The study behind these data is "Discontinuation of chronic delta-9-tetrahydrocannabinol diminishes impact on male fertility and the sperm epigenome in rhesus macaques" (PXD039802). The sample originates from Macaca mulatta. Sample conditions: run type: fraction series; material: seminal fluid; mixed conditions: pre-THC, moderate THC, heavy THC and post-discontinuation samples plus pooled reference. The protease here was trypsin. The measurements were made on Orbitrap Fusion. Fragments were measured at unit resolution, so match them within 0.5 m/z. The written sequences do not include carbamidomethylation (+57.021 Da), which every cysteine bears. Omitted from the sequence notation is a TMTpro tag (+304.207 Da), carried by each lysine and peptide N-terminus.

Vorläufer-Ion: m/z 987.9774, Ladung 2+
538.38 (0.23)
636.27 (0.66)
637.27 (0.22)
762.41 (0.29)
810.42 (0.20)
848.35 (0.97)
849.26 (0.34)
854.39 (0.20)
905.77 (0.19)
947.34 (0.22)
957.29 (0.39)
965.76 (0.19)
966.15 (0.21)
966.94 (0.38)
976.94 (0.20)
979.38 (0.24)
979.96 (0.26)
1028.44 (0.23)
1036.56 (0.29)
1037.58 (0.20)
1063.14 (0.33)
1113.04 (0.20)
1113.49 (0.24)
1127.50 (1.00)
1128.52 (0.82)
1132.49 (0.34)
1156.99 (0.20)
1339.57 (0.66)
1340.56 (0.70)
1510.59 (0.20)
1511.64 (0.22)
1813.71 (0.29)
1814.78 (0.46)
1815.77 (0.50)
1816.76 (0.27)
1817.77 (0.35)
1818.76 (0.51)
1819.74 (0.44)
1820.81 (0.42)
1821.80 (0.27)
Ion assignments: 636.27: b3, 637.27: b3 iso1, 848.35: b5, 849.26: b5 iso1, 947.34: b6, 957.29: y7, 979.96: parent-NH3++, 1028.44: y8, 1127.50: y9, 1128.52: y9 iso1, 1132.49: b8, 1339.57: y11, 1340.56: y11 iso1, 1510.59: y13, 1511.64: y13 iso1
Candidate: CGNPDVANYNFFPR
Assignment confidence: 0.90
Close rivals: nothing close
Molecular formula: C82[13C]7H128N22[15N]2O25S
Mass error: +1.2 ppm
Share of listed intensity explained: 50%
Bonds covered: 6 of 13
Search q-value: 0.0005
Neutral mass: 1973.940 Da